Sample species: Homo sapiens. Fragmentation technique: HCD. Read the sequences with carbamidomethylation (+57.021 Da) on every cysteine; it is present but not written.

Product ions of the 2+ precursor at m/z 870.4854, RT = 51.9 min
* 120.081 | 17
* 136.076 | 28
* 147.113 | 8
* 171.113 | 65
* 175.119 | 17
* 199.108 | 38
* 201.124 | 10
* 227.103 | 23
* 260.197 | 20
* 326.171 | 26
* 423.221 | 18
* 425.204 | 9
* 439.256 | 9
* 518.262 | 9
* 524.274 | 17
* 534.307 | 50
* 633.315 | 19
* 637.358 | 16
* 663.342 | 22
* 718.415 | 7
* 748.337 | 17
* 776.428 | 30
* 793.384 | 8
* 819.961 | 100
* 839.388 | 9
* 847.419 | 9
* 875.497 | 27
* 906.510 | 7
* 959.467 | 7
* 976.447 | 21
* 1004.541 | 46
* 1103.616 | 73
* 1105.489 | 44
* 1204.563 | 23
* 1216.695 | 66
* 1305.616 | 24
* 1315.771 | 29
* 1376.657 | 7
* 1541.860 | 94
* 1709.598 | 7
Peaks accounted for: y(1) +R (175.12); y(4) +PYV (534.31); y(5) +E (663.34); y(6) +L (776.43); y(7) +V (875.50); y(8) +E (1004.54); y(9) +V (1103.62); y(10) +I (1216.70); y(11) +V (1315.77); y(13) +PE (1541.86); y(14)(2+) +P (819.96); b(2) +TP (199.11); b(4) +PE (425.20); b(5) +V (524.27); b(6) +I (637.36); b(7)-18 (718.42); a(2) (171.11); int. PE (227.10); int. PEV (326.17); int. PEVI (439.26); imm(Y) (136.08)
Suggested sequence: TPPEVIVEVLEPYVR (near certain, 99%)
Modifications: none | Theoretical neutral mass: 1738.9505 Da | Cleavages seen: 11 of 14 | Protein match: RNA-binding protein 6 (RBM6, P78332) | Position in protein: 667-681 | Order taken from the database: P3-E4, P12-V14